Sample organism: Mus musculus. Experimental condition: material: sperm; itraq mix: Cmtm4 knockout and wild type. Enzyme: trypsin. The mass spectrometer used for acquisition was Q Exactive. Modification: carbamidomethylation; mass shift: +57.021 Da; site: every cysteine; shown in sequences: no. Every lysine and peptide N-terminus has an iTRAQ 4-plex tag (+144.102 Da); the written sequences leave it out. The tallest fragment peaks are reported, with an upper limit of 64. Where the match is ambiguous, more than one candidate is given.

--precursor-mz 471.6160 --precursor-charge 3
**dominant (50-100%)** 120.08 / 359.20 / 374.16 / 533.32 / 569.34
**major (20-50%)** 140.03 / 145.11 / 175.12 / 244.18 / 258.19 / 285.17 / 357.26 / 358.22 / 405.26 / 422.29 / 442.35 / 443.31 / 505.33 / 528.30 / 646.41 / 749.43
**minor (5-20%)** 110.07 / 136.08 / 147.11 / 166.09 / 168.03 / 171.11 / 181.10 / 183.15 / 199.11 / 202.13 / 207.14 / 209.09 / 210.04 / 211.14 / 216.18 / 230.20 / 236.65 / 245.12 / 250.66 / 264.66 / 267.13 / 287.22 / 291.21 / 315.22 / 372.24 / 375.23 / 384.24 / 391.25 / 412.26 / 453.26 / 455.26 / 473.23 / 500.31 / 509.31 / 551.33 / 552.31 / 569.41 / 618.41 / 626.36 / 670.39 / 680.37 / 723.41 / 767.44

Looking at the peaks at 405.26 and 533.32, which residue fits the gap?
The residue mass of glutamine (Q) is 128.06, which matches the gap of 128.06.

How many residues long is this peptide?
11 residues.

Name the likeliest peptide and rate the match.
  LFQLPTPPLSR	99%

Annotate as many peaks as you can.
| m/z | ion |
|---|---|
| 175.12 | y1 +R |
| 375.23 | y3 +LS |
| 236.65 | y4++ +P |
| 569.34 | y5 +P |
| 285.17 | y5++ |
| 670.39 | y6 +T |
| 767.44 | y7 +P |
| 258.19 | b1 +L |
| 405.26 | b2 +F |
| 533.32 | b3 +Q |
| 646.41 | b4 +L |
| 245.12 | y2-NH3 |
| 455.26 | y4-NH3 |
| 551.33 | y5-H2O |
| 552.31 | y5-NH3 |
| 749.43 | y7-H2O |
| 230.20 | a1 |
| 505.33 | a3 |
| 618.41 | a4 |
| 120.08 | immonium F |
| 145.11 | whole tag |

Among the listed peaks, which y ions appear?
y1, y3, y4, y5, y6 and y7.

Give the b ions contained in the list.
b1, b2, b3 and b4.

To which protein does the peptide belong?
Choline/ethanolaminephosphotransferase 1 (Cept1, Q8BGS7), residues 35 to 45.